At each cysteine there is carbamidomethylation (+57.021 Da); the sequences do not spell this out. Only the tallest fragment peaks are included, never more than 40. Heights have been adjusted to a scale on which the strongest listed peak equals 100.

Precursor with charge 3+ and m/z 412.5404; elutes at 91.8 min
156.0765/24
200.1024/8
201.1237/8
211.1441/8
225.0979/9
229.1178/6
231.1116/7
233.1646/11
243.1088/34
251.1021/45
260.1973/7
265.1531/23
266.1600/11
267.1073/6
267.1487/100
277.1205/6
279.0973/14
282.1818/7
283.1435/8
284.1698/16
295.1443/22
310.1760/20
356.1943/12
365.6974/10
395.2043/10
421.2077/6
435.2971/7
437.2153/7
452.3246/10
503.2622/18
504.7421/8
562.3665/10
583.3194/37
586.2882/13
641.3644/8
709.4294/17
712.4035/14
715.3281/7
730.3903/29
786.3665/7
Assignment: GGLDYFGIEHK
P(correct): 90%
Formula: C57H82N14O17
Calculated monoisotopic mass: 1234.5982 Da
Error: +0.9 ppm
Cleavages seen: 4 of 10
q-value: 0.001
Protein match: Putative 8-amino-7-oxononanoate synthase (bioF, O66875)
Species: Aquifex aeolicus
Precursor neutral mass: 1234.599 Da
Order not fixed by the main ion series: G1-L3, D4-Y5, G7-E9, H10-K11
Interpreted peaks: 266.1600 = y2-H2O; 284.1698 = y2; 365.6974 = y6++; 395.2043 = y3-H2O; 437.2153 = int GIEH; 504.7421 = y8++; 583.3194 = y5; 730.3903 = y6

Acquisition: The sample was obtained from Aquifex aeolicus. Recorded for this sample: strain: VF5; material: cells; medium: SME mineral medium with thiosulfate under H2/CO2; time: late exponential phase; extract: total protein extract (5% SDS), S-Trap digestion. Peptides were produced with trypsin as the protease. Acquired on Q Exactive with HCD.